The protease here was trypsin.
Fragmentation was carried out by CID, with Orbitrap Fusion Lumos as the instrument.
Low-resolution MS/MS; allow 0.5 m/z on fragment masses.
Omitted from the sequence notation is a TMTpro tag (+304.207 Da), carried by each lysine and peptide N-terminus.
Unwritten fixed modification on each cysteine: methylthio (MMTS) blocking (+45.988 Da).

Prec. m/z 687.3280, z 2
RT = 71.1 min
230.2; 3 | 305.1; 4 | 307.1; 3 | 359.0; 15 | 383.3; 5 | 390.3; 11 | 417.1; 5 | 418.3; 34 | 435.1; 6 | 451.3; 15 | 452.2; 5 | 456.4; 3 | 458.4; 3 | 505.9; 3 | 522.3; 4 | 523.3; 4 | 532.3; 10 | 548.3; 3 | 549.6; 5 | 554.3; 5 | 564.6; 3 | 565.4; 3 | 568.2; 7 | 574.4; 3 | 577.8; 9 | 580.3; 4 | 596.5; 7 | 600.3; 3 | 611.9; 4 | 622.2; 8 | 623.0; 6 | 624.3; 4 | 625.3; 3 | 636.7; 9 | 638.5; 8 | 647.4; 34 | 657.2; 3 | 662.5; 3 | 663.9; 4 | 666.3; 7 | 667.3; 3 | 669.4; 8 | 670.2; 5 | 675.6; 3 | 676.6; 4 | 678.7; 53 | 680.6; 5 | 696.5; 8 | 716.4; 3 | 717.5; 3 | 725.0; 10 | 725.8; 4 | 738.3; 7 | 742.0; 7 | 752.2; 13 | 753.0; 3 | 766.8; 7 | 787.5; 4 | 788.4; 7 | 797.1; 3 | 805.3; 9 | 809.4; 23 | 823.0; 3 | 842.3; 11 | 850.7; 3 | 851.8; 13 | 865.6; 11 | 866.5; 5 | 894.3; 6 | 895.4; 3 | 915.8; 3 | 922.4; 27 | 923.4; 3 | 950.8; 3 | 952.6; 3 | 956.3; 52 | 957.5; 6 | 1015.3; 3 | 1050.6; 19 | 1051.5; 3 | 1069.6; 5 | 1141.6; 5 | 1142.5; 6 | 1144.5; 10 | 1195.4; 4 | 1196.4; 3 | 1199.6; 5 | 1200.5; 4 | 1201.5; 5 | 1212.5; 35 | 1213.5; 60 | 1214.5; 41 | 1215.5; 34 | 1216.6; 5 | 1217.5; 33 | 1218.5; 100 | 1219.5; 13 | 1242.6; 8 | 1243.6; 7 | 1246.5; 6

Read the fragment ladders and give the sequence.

The precursor ion at m/z 687.3280 carries charge 2+, so its neutral mass is 1372.641 Da.

Take a proton (1.007) as the start and read the b series from the N-terminus:
b1 418.3: +417.3 = L/I with the terminal +304.21
b2 532.3: +114.0 = N
b4 738.3: +206.0 = a mass that would fit C(+45.99) + G
b5 809.4: +71.1 = A
b6 922.4: +113.0 = L/I
b7 1050.6: +128.2 = Q
b8 1199.6: +149.0 = C(+45.99)
Final b -> MH+ less water: 156.0 = R

These singly charged ions give only part of the sequence: LN[206.0 Da]ALQCR. L = Leu or Ile.

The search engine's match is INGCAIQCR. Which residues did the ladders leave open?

206.0: GC[Methylthio], 206.018 by calculation
Whole peptide: calculated 1372.641 Da, measured 1372.641.

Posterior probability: 99%
Annotated peaks:
- 307.1: y2-NH3
- 390.3: a1
- 418.3: b1
- 435.1: y3-NH3
- 532.3: b2
- 678.7: p-H2O++
- 738.3: b4
- 809.4: b5
- 842.3: y7
- 922.4: b6
- 923.4: b6 isotope
- 956.3: y8
- 957.5: y8 isotope
- 1050.6: b7
- 1051.5: b7 isotope
- 1199.6: b8
- 1200.5: b8 isotope